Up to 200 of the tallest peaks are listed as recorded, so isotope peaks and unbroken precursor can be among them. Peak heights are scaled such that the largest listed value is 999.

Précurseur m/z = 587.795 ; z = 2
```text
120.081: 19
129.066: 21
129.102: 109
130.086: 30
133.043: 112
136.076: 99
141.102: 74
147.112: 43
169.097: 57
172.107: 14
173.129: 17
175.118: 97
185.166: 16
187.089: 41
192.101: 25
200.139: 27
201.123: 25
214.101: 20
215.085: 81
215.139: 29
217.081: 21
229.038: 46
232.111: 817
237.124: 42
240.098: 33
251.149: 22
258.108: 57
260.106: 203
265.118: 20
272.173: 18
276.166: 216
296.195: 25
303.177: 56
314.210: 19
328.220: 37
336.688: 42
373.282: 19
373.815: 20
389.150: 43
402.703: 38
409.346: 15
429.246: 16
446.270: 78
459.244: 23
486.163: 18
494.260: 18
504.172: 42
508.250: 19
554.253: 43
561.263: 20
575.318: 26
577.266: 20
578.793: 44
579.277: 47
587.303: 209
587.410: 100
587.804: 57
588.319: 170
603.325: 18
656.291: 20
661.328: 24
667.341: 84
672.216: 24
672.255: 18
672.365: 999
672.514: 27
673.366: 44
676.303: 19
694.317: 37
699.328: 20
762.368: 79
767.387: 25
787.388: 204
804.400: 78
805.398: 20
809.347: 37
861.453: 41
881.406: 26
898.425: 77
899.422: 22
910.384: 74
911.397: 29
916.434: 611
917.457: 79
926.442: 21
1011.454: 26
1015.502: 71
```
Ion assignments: y1 +R at 175.118 | y2 +T at 276.166 | y4 +YD at 554.253 | y5 +L at 667.341 | y6 +H at 804.400 | y6++ at 402.703 | y7++ +L at 459.244 | b2 +EQ at 258.108 | b4 +LH at 508.250 | b2-H2O at 240.098 | b5-H2O at 603.325 | b7-H2O at 881.406 | parent-H2O++ at 578.793 | parent-NH3++ at 579.277 | Imm-Y at 136.076 | y6 isotope at 805.398
First choice: EQLHLYDTR
Conf.: 99%
Bonds covered: 6 of 8
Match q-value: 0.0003
Protein match: NF-kappa-B inhibitor-interacting Ras-like protein 1 (NKIRAS1, Q9NYS0)
Protein's organism: Homo sapiens
Measured neutral mass: 1173.575 Da
Stretches of unproven order: E1-Q2, Y6-D7

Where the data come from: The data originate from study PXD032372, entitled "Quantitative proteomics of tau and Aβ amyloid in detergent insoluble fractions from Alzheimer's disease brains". The biological material was derived from Homo sapiens. Recorded for this sample: material: frontal cortex; clinical group: Alzheimer's disease. Protease used: trypsin. MS instrument: Orbitrap Eclipse | fragmentation: HCD.